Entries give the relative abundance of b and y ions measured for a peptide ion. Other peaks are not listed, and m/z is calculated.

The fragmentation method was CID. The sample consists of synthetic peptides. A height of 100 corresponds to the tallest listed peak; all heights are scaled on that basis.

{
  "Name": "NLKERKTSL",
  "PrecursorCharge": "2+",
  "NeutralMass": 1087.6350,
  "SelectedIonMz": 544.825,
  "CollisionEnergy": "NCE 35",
  "productMz": [219.134, 228.134, 243.140, 320.182, 321.190, 356.229, 367.214, 385.238, 431.261, 435.761, 448.277, 479.277, 485.272, 604.378, 641.373, 733.420, 769.468, 861.515, 870.516, 957.548, 974.599],
  "ab": [5, 10, 3, 3, 2, 5, 1, 19, 87, 15, 13, 100, 18, 36, 9, 66, 19, 60, 3, 3, 1],
  "assignment": ["y2", "b2", "b4^2", "y3", "b5^2", "b3", "y6^2", "b6^2", "y7^2", "b7^2", "y4", "b8^2", "b4", "y5", "b5", "y6", "b6", "y7", "b7", "b8", "y8"]
}

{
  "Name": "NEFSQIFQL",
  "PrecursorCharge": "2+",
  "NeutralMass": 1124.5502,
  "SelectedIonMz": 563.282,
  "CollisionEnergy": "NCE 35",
  "productMz": [244.093, 260.160, 391.161, 407.229, 478.193, 520.313, 606.252, 648.372, 719.336, 735.404, 866.404, 882.472, 994.463, 1011.515],
  "ab": [6, 20, 10, 75, 8, 37, 31, 5, 100, 8, 34, 8, 33, 1],
  "assignment": ["b2", "y2", "b3", "y3", "b4", "y4", "b5", "y5", "b6", "y6", "b7", "y7", "b8", "y8"]
}

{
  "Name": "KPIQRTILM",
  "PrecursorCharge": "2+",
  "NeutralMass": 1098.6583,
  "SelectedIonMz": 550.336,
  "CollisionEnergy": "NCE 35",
  "productMz": [226.155, 234.152, 263.142, 312.203, 317.191, 339.239, 376.226, 381.221, 419.269, 467.298, 475.811, 477.274, 486.289, 623.399, 633.375, 724.446, 761.434, 837.531, 874.518, 950.615, 971.571],
  "ab": [7, 1, 8, 3, 1, 3, 4, 1, 23, 31, 100, 3, 34, 3, 5, 15, 24, 9, 26, 6, 52],
  "assignment": ["b2", "b4^2", "y2", "b5^2", "y5^2", "b3", "y3", "y6^2", "b7^2", "b4", "b8^2", "y4", "y8^2", "b5", "y5", "b6", "y6", "b7", "y7", "b8", "y8"]
}

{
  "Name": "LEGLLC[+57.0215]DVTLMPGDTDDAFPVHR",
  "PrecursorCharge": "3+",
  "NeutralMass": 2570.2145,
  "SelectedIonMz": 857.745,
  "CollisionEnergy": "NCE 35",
  "productMz": [243.134, 254.653, 300.155, 312.178, 328.187, 363.706, 411.246, 413.239, 421.219, 478.733, 508.299, 526.324, 529.257, 586.770, 615.281, 655.367, 663.807, 686.354, 726.405, 729.328, 785.870, 801.381, 836.393, 841.432, 885.928, 900.450, 956.458, 1001.497, 1057.506, 1114.581, 1165.051, 1172.533, 1199.059, 1229.555, 1229.573, 1245.622, 1326.607, 1342.675, 1399.696, 1457.648, 1514.723, 1570.732, 1671.780, 1845.824, 1916.862],
  "ab": [1, 1, 5, 2, 1, 1, 2, 5, 1, 1, 25, 5, 4, 1, 3, 10, 100, 3, 9, 28, 13, 7, 34, 8, 15, 6, 4, 5, 6, 13, 68, 2, 2, 8, 8, 19, 28, 1, 1, 4, 1, 1, 1, 1, 1],
  "assignment": ["b2", "y4^2", "b3", "y2", "y5^2", "y6^2", "y3", "b4", "y7^2", "y8^2", "y4", "b5", "y9^2", "y10^2", "y11^2", "y5", "y12^2", "b6", "y6", "y13^2", "y14^2", "b7", "y15^2", "y7", "y16^2", "b8", "y8", "b9", "y9", "b10", "y21^2", "y10", "b22^2", "y11", "y22^2", "b11", "y12", "b12", "b13", "y13", "b14", "y14", "y15", "b17", "b18"]
}

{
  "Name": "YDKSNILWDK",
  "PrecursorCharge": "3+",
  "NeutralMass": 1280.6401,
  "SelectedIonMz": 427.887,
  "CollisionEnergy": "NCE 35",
  "productMz": [147.113, 204.100, 224.613, 262.140, 279.098, 281.155, 304.637, 337.697, 361.179, 394.719, 407.193, 417.721, 438.235, 448.219, 494.225, 502.282, 510.761, 559.796, 561.303, 568.275, 608.267, 674.387, 721.352, 788.430, 834.436, 875.462],
  "ab": [3, 1, 1, 5, 5, 22, 3, 6, 23, 1, 2, 13, 1, 100, 1, 20, 1, 48, 97, 4, 25, 3, 40, 1, 3, 1],
  "assignment": ["y1", "b3^2", "y3^2", "y2", "b2", "y4^2", "b5^2", "y5^2", "b6^2", "y6^2", "b3", "b7^2", "y7^2", "y3", "b4", "y8^2", "b8^2", "y9^2", "y4", "b9^2", "b5", "y5", "b6", "y6", "b7", "y7"]
}

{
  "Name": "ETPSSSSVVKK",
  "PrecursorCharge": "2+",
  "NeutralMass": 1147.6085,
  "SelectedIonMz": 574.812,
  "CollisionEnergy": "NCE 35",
  "productMz": [231.098, 275.208, 324.208, 328.150, 367.724, 374.276, 411.240, 415.182, 459.766, 473.345, 502.214, 510.290, 560.377, 589.246, 647.409, 676.278, 734.441, 775.347, 821.473, 874.415, 918.525, 1002.510, 1019.573],
  "ab": [3, 1, 1, 1, 1, 2, 2, 1, 100, 2, 2, 32, 13, 1, 4, 3, 6, 1, 6, 1, 21, 4, 1],
  "assignment": ["b2", "y2", "y6^2", "b3", "y7^2", "y3", "y8^2", "b4", "y9^2", "y4", "b5", "y10^2", "y5", "b6", "y6", "b7", "y7", "b8", "y8", "b9", "y9", "b10", "y10"]
}

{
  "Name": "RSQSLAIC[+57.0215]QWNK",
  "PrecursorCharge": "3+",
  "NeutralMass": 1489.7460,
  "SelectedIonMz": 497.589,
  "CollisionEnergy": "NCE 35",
  "productMz": [147.113, 224.121, 230.119, 244.140, 261.156, 286.661, 288.150, 322.180, 368.166, 372.199, 378.722, 424.708, 447.235, 458.737, 459.231, 460.226, 516.768, 522.766, 560.284, 572.315, 575.294, 615.806, 624.314, 643.352, 667.830, 672.828, 735.324, 756.436, 848.408, 916.467, 919.445, 1032.530, 1044.526, 1344.648],
  "ab": [7, 1, 2, 7, 28, 16, 6, 21, 26, 6, 36, 36, 16, 30, 30, 23, 4, 19, 7, 28, 28, 19, 20, 63, 4, 100, 50, 19, 21, 2, 8, 1, 1, 1],
  "assignment": ["y1", "y3^2", "b4^2", "b2", "y2", "b5^2", "y4^2", "b6^2", "y5^2", "b3", "b7^2", "y6^2", "y3", "b8^2", "b4", "y7^2", "y8^2", "b9^2", "y9^2", "b5", "y4", "b10^2", "y10^2", "b6", "y11^2", "b11^2", "y5", "b7", "y6", "b8", "y7", "y8", "b9", "b11"]
}

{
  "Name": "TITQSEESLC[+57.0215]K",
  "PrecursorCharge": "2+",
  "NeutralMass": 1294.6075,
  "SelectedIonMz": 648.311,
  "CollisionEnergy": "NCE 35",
  "productMz": [215.139, 307.143, 316.187, 383.176, 420.228, 444.245, 490.721, 507.260, 531.277, 541.245, 597.787, 636.302, 660.320, 765.345, 789.362, 852.377, 876.395, 980.435, 989.479, 1081.483, 1149.509],
  "ab": [13, 8, 5, 1, 4, 4, 2, 18, 6, 100, 3, 9, 1, 14, 5, 43, 2, 17, 6, 96, 7],
  "assignment": ["b2", "y2", "b3", "y6^2", "y3", "b4", "y8^2", "y4", "b5", "y9^2", "y10^2", "y5", "b6", "y6", "b7", "y7", "b8", "y8", "b9", "y9", "b10"]
}

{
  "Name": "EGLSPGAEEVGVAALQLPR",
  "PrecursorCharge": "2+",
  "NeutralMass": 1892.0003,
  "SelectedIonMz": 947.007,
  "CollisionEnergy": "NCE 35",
  "productMz": [272.172, 300.155, 385.256, 387.187, 484.240, 512.319, 513.314, 541.262, 576.840, 612.299, 626.398, 641.362, 676.880, 697.436, 705.391, 741.341, 753.917, 768.473, 797.433, 867.541, 870.384, 882.486, 924.562, 969.452, 1023.631, 1026.474, 1125.542, 1152.674, 1196.579, 1267.616, 1281.716, 1352.753, 1380.701, 1409.775, 1506.828, 1508.759, 1593.859, 1621.843, 1706.944, 1718.896, 1763.965],
  "ab": [4, 1, 13, 3, 8, 2, 25, 1, 2, 4, 29, 2, 2, 31, 5, 12, 100, 57, 48, 12, 11, 25, 92, 17, 36, 15, 21, 22, 8, 19, 22, 6, 12, 3, 39, 11, 2, 11, 1, 20, 1],
  "assignment": ["y2", "b3", "y3", "b4", "b5", "y10^2", "y4", "b6", "y11^2", "b7", "y5", "y12^2", "y13^2", "y6", "y14^2", "b8", "y15^2", "y7", "y16^2", "y8", "b9", "y18^2", "y9", "b10", "y10", "b11", "b12", "y11", "b13", "b14", "y12", "y13", "b15", "y14", "y15", "b16", "y16", "b17", "y17", "b18", "y18"]
}